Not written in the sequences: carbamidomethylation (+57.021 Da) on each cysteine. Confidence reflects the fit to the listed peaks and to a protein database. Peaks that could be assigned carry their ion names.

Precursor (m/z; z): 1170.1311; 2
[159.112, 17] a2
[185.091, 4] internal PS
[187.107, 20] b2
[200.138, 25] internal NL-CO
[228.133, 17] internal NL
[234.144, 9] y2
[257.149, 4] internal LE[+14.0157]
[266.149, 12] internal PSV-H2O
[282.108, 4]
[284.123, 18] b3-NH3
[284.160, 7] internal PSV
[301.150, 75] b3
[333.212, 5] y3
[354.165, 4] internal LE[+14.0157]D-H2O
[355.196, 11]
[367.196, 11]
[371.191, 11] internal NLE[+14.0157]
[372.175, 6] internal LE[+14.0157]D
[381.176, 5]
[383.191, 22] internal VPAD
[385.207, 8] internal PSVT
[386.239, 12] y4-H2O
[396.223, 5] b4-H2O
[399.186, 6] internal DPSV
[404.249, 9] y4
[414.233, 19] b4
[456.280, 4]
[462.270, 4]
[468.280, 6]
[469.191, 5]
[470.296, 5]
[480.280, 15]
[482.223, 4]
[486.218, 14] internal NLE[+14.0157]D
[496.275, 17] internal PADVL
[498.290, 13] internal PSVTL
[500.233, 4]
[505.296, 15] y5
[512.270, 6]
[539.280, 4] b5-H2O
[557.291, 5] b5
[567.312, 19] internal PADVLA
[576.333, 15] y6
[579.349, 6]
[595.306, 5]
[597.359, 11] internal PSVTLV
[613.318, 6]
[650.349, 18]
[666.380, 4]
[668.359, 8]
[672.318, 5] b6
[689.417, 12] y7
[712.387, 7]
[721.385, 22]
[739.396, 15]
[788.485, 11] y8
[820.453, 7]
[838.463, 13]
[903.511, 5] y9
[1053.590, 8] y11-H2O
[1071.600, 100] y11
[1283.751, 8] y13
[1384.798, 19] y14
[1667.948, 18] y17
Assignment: SVNLE[+14.0157]DPSVTLVPADVLATAVSK
Match probability: 0.90
Alternative assignments: nothing close
Formula: C103H175N25O36
Theoretical neutral mass: 2338.2632 Da
Error: -6.6 ppm
Share of listed intensity explained: 76%
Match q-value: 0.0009
Species: Flavobacterium johnsoniae
Precursor neutral mass: 2338.248 Da
Order taken from the database: S1-V2, P7-V9, L11-V12, P13-A14, S22-K23

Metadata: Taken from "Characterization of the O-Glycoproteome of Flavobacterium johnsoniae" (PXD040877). The specimen is from Flavobacterium johnsoniae UW101. Experimental condition: strain: UW101; material: soluble fraction; extract: SDS-PAGE gel bands, trypsin digest. enzyme=trypsin. Data were collected on Orbitrap Fusion Lumos.